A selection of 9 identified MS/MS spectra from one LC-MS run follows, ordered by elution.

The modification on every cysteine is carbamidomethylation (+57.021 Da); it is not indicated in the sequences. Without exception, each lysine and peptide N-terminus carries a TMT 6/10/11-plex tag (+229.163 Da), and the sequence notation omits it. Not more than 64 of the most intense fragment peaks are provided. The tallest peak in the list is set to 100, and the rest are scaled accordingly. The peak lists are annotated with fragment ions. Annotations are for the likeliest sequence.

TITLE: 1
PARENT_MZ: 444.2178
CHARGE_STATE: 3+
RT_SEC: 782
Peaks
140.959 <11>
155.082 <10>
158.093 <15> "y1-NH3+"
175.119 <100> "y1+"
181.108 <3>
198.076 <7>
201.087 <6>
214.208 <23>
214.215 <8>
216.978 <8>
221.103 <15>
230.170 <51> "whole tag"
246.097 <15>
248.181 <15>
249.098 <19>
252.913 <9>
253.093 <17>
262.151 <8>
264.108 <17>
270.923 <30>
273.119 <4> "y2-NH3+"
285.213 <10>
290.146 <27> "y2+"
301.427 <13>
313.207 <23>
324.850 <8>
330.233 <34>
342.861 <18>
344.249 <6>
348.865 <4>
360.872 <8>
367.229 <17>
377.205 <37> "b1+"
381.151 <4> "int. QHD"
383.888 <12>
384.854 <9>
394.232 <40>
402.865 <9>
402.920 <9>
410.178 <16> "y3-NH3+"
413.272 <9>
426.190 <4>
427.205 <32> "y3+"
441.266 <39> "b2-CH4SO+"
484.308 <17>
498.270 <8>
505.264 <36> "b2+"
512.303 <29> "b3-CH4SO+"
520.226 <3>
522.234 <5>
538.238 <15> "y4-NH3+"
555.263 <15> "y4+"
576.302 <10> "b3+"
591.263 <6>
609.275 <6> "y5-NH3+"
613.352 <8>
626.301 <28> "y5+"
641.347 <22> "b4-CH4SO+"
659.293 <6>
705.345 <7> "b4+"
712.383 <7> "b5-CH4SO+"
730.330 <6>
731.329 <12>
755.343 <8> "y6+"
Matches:
1. M[Oxidation]QAEAQHDR, probability 0.99
Formula: C50[13C]4H88N17[15N]O19S
Intensity explained: 49%
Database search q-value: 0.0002
Protein: Serine/threonine-protein kinase TAO1 (Taok1, Q5F2E8)
Protein positions: 821-829
Species: Mus musculus
Neutral mass: 1329.632 Da

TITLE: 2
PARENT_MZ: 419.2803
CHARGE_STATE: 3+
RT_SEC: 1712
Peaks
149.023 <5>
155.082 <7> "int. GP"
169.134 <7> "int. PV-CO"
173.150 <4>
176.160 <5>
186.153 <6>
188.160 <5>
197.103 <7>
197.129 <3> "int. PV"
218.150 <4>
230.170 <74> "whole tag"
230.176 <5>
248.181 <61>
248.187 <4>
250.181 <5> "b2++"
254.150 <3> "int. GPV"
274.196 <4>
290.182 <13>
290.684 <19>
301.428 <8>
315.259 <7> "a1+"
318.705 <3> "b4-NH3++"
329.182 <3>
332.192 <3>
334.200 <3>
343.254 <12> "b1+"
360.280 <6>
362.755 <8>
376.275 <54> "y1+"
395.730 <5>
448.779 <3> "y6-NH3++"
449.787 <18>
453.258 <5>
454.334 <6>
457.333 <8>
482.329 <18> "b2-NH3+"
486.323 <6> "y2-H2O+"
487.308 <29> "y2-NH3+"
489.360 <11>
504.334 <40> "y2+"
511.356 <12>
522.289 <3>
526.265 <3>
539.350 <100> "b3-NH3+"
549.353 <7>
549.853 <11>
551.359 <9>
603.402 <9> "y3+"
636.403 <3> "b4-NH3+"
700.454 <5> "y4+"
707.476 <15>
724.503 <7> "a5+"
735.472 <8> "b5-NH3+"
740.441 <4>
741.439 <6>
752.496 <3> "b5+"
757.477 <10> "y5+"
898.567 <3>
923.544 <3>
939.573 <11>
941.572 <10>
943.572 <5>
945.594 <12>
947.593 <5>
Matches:
1. LRGPVQK, probability 0.99
Formula: C51[13C]8H104N14[15N]2O13
Intensity explained: 55%
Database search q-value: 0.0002
Protein: Band 4.1-like protein 5 (Epb41l5, Q8BGS1)
Protein positions: 325-331
Species: Mus musculus
Neutral mass: 1254.819 Da

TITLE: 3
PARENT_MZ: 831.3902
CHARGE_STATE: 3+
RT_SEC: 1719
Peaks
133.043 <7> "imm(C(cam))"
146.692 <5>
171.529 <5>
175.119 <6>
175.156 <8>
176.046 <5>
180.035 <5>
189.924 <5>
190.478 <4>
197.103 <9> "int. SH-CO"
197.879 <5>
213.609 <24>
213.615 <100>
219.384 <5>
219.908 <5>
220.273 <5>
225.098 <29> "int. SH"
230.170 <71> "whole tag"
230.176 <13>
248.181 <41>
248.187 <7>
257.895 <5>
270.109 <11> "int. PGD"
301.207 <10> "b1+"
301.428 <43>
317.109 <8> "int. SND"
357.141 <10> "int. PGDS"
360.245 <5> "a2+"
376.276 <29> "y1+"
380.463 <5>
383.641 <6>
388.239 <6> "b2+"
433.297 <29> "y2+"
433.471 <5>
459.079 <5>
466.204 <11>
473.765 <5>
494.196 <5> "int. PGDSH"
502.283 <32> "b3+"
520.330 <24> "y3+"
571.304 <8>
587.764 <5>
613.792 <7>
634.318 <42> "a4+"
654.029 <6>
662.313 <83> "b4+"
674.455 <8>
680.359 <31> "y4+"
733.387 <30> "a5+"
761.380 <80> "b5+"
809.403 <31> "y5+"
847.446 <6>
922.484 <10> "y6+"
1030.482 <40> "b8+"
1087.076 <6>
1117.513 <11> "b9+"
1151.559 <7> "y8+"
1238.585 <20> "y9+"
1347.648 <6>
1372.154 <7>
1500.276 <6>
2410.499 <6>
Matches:
1. ASNCVPGDSHSNDLECSGK, probability 0.99
Formula: C94[13C]8H164N28[15N]2O38S2
Intensity explained: 62%
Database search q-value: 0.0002
Protein: Delta and Notch-like epidermal growth factor-related receptor (Dner, Q8JZM4)
Protein positions: 304-322
Species: Mus musculus
Neutral mass: 2491.149 Da

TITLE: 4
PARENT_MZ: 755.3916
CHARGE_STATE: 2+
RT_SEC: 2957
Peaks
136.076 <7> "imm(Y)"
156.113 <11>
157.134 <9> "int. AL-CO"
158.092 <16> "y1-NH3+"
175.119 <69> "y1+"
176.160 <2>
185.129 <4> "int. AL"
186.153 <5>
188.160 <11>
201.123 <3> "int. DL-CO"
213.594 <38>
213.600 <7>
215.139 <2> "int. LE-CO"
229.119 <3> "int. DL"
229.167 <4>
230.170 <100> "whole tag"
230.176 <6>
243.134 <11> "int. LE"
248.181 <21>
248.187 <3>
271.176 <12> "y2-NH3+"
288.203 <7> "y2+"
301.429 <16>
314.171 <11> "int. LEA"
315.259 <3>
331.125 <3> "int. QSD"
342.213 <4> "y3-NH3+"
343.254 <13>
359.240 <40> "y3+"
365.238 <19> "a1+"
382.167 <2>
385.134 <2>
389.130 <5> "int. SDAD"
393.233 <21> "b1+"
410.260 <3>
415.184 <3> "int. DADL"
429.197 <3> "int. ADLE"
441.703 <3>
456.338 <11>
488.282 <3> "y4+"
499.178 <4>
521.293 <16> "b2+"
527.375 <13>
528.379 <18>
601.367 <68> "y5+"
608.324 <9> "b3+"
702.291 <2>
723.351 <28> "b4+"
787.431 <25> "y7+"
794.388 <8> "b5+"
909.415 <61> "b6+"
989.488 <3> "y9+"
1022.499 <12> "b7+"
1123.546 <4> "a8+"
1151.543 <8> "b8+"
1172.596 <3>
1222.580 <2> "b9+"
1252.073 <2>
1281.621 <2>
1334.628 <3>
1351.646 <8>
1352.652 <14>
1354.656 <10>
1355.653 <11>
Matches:
1. YQSDADLEALR, probability 0.99
Formula: C62[13C]4H105N16[15N]O23
Intensity explained: 70%
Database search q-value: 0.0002
Protein: Apoptosis-stimulating of p53 protein 1 (Ppp1r13b, Q62415)
Protein positions: 683-693
Species: Mus musculus
Neutral mass: 1508.769 Da

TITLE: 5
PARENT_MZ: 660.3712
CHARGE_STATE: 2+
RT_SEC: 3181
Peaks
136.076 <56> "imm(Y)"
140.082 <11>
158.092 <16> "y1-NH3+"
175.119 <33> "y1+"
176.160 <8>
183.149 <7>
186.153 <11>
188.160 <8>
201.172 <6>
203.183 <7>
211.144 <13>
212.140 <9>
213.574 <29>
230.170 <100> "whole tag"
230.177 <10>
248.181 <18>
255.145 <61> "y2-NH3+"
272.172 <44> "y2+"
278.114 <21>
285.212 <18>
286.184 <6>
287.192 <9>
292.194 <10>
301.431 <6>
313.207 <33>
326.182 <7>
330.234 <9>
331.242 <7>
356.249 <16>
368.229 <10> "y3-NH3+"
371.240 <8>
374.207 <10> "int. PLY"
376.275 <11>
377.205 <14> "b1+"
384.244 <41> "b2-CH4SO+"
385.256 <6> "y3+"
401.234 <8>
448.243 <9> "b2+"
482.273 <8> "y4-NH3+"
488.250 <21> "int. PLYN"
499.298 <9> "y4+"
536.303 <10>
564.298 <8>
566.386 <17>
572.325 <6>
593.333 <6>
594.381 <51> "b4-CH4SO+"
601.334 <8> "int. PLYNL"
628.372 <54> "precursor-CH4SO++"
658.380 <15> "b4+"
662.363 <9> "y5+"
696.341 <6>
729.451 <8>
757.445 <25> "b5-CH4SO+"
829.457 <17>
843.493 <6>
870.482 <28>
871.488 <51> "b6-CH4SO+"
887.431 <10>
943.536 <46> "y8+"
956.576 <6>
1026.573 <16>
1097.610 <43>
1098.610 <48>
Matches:
1. M[Oxidation]APLYNLPR, probability 0.99
Formula: C57[13C]4H99N14[15N]O15S
Intensity explained: 56%
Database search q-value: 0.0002
Neutral mass: 1318.728 Da

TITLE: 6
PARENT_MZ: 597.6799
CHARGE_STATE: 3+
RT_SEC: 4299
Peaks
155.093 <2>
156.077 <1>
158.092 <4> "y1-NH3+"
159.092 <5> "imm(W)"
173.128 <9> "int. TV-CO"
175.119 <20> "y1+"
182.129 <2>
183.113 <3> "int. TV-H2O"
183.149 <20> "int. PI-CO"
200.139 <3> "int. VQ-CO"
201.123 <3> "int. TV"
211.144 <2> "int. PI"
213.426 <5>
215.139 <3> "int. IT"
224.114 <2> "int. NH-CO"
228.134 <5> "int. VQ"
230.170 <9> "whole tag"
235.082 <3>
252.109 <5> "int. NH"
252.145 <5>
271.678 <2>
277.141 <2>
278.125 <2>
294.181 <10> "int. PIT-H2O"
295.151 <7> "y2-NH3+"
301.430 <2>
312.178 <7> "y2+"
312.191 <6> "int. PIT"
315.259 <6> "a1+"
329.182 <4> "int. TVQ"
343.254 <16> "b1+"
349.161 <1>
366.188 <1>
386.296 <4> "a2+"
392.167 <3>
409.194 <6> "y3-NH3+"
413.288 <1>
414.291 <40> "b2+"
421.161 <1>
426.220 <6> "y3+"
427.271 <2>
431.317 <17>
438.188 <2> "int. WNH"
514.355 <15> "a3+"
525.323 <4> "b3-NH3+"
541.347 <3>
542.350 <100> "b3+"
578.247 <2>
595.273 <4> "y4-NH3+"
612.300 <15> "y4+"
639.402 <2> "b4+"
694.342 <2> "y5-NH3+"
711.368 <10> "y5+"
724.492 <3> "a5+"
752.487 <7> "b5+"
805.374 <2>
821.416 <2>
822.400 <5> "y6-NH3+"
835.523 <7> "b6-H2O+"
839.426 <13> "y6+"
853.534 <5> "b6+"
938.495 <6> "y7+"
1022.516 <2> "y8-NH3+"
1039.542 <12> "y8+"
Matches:
1. LAQPITVQVWNHR, probability 0.99
Formula: C79[13C]4H132N23[15N]O20
Intensity explained: 87%
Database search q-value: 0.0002
Protein: Calpain-5 (Capn5, O08688)
Protein positions: 573-585
Species: Mus musculus
Neutral mass: 1790.018 Da

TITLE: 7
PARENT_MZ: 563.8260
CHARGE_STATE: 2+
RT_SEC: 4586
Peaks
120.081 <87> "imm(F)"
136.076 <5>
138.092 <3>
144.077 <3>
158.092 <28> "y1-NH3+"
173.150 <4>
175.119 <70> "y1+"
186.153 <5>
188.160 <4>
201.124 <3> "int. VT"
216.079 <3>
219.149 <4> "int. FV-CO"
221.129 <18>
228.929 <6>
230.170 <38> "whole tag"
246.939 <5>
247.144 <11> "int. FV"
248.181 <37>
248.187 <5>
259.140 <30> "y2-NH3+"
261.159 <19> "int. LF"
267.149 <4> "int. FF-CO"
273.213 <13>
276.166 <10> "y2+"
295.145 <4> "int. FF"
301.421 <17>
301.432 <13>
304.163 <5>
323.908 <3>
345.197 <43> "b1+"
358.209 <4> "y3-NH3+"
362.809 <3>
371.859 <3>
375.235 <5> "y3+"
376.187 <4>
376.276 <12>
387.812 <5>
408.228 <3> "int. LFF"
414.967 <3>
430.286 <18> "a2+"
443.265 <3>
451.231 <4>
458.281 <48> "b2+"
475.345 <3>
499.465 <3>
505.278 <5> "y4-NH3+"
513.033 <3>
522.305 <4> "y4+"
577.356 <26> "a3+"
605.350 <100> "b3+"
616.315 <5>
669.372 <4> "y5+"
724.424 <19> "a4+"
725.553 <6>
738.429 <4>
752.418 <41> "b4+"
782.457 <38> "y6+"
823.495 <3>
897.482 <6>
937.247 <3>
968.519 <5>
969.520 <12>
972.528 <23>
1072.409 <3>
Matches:
1. DLFFVTR, probability 0.99
Formula: C51[13C]4H84N11[15N]O13
Intensity explained: 72%
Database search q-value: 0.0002
Protein: Disabled homolog 2-interacting protein (Dab2ip, Q3UHC7)
Protein positions: 709-715
Species: Mus musculus
Neutral mass: 1125.637 Da

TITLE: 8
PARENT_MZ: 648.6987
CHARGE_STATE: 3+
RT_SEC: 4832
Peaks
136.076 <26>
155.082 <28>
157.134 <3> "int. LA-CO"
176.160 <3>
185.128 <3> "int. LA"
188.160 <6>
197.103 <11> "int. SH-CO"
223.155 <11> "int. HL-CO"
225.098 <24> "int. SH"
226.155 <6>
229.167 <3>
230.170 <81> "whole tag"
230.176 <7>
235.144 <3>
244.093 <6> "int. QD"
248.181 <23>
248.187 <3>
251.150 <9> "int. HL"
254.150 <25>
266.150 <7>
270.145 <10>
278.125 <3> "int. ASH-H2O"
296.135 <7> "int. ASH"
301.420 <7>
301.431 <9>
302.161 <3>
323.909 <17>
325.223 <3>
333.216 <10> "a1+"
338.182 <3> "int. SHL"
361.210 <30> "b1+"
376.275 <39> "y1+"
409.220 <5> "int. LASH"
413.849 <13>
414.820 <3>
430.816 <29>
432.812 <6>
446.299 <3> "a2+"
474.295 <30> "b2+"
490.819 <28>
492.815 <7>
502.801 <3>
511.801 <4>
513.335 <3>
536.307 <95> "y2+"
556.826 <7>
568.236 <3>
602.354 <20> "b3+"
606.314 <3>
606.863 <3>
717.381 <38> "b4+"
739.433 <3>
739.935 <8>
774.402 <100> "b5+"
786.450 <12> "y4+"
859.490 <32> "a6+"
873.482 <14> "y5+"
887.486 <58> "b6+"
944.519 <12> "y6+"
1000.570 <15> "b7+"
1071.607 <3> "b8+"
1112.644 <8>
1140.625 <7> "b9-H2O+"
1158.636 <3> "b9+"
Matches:
1. MLQDGILASHLCK, probability 0.99
Formula: C79[13C]8H148N20[15N]2O23S2
Intensity explained: 68%
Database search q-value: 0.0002
Protein: Ankyrin repeat domain-containing protein 26 (Ankrd26, Q811D2)
Protein positions: 845-857
Species: Mus musculus
Neutral mass: 1943.074 Da

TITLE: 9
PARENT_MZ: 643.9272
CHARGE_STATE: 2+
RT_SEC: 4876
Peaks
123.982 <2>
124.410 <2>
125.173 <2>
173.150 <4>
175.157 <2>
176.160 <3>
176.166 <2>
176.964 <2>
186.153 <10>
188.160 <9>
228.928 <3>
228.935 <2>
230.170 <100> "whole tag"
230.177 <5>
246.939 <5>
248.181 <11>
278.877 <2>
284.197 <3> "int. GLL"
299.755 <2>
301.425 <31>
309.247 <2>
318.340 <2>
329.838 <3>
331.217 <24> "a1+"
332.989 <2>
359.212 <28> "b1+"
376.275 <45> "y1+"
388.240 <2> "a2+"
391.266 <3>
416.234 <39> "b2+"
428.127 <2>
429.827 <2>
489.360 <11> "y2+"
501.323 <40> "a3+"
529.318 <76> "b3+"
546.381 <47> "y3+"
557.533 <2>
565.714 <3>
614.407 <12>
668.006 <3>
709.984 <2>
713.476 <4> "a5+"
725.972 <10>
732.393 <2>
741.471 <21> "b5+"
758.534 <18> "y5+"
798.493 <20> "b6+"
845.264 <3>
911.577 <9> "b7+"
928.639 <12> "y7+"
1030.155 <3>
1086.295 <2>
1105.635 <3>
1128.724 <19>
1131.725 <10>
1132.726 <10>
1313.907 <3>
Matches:
1. EGLLVGLK, probability 0.99
Formula: C54[13C]8H109N11[15N]2O15
Intensity explained: 71%
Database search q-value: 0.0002
Protein: Intraflagellar transport protein 122 homolog (Ift122, Q6NWV3)
Protein positions: 427-434
Species: Mus musculus
Neutral mass: 1285.840 Da

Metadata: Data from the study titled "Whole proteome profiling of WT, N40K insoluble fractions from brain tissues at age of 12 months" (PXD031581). Material from Mus musculus was analysed. Insoluble proteome of hippocampus from 12-month-old wild-type and N40K transgenic mice (splicing-related Alzheimer's disease model) was profiled to find protein changes in insoluble fractions. Samples were TMT-multiplexed and fractionated by basic pH reverse-phase chromatography before LC-MS/MS. Sample details: run type: fraction series; material: hippocampus; time: 12 months of age; extract: RIPA-insoluble fraction (8 M urea, 2% SDS); tmt mix: wild type and N40K transgenic; fraction: 25. Protein digestion was performed with trypsin. MS2 spectra: HCD, acquired on Q Exactive HF.